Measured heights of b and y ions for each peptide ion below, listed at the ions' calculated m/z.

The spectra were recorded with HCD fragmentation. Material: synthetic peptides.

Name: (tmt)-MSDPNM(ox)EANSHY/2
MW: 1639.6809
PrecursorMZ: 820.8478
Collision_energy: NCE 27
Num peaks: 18
319.140 34 y2+
361.211 7 b1+
406.172 16 y3+
448.243 4 b2+
520.215 10 y4+
563.270 100 b3+
591.252 10 y5+
720.295 4 y6+
730.311 27 b11++
774.365 11 b5+
867.330 1 y7+
921.401 5 b6+
1050.443 13 b7+
1078.426 37 y9+
1121.480 12 b8+
1235.523 19 b9+
1280.485 3 y11+
1322.555 22 b10+

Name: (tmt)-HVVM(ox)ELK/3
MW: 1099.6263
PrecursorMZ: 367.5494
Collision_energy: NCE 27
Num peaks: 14
147.113 17 y1+
184.118 11 b1++
233.652 12 b2++
260.197 21 y2+
283.187 14 b3++
356.704 33 b4++
367.229 100 b1+
367.709 9 y6++
421.226 24 b5++
466.298 46 b2+
536.275 20 y4+
565.366 15 b3+
635.343 17 y5+
841.444 12 b5+

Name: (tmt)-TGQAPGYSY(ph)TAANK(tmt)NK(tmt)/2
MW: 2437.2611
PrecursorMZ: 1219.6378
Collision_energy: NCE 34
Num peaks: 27
331.218 14 b1+
376.276 15 y1+
388.239 10 b2+
490.319 13 y2+
516.298 67 b3+
587.335 100 b4+
684.388 3 b5+
741.409 6 b6+
767.905 2 y9++
847.577 12 y3+
849.437 1 y10++
877.948 7 y11++
904.473 10 b7+
926.474 24 y12++
961.620 11 y4+
961.992 5 y13++
974.982 3 b14++
991.505 4 b8+
1032.004 6 b15++
1032.657 6 y5+
1054.533 4 y15++
1103.694 7 y6+
1204.741 4 y7+
1234.534 1 b9+
1477.656 2 b12+
1534.803 2 y9+
1851.941 5 y12+